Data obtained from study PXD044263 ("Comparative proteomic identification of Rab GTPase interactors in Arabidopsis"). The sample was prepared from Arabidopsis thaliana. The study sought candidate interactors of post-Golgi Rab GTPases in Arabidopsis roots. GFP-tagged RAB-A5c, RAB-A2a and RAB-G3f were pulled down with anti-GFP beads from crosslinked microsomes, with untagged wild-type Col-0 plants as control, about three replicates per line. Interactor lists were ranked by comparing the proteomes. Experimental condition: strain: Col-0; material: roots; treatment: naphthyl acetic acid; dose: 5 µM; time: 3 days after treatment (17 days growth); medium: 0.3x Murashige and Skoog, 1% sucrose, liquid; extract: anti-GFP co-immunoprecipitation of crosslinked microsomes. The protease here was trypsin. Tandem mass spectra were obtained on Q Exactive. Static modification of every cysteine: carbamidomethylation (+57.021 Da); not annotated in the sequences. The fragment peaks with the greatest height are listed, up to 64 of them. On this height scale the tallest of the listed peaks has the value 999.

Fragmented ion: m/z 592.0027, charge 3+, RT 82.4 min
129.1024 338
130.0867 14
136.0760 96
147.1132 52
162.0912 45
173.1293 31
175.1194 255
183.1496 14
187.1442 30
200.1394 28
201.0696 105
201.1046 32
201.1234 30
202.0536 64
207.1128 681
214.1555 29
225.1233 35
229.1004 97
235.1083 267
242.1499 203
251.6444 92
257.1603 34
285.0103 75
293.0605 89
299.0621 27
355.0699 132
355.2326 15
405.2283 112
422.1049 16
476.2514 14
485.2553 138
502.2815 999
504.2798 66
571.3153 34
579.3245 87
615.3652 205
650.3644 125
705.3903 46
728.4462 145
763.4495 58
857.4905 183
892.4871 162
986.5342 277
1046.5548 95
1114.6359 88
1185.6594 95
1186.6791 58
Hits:
1. SFIQLAKEELLPMVR | 99%
PTMs: none
Error: +0.2 ppm
Matched intensity: 70%
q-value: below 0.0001
Measured neutral mass: 1772.986 Da
Order not shown by the fragments: S1-F2, I3-Q4, M13-V14
Interpreted peaks: y1+ (175.1194); internal-AK (200.1394); internal-PM-CO (201.1046); a2+ (207.1128); internal-IQ-CO (214.1555); internal-PM (229.1004); b2+ (235.1083); internal-IQ (242.1499); y4++ (251.6444); y2-NH3+ (257.1603); internal-IQL (355.2326); y3+ (405.2283); b4+ (476.2514); y4-NH3+ (485.2553); y4+ (502.2815); y5+ (615.3652); y12-NH3++ (705.3903); y6+ (728.4462); y7+ (857.4905); y8+ (986.5342); b9+ (1046.5548); y9+ (1114.6359); y10+ (1185.6594)